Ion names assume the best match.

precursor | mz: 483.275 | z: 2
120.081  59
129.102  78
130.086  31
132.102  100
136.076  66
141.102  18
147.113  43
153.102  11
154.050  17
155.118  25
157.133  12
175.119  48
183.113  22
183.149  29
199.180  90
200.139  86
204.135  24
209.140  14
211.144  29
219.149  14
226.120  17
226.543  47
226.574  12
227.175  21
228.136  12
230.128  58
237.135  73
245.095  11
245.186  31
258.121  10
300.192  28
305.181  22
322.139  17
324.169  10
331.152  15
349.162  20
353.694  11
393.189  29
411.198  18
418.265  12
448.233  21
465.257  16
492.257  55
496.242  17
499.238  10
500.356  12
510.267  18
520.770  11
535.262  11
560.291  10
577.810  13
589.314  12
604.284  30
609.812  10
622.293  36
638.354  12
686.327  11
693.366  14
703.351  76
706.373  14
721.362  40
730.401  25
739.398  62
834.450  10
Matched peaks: 132.102 is y1, 227.175 is y2-H2O, 245.186 is y2, 300.192 is int. SVI, 324.169 is int. HVS, 331.152 is b3-H2O, 349.162 is b3, 411.198 is int. HVSS, 448.233 is b4, 535.262 is b5, 604.284 is b6-H2O, 622.293 is b6, 693.366 is a7, 703.351 is b7-H2O, 721.362 is b7, 834.450 is b8
Assignment: NPHVSSVIL
Reliability: 99%
Could also be: -
Modifications: none
Matched intensity: 26%
Measured neutral mass: 964.535 Da
Peptide ends: one end was not made by the enzyme
Order not fixed by the main ion series: N1-H3

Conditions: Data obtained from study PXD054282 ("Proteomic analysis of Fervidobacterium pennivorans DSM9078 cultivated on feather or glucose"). The biological material was derived from Fervidobacterium pennivorans DSM 9078. Enzyme: trypsin. MS/MS acquired on Orbitrap Exploris 480.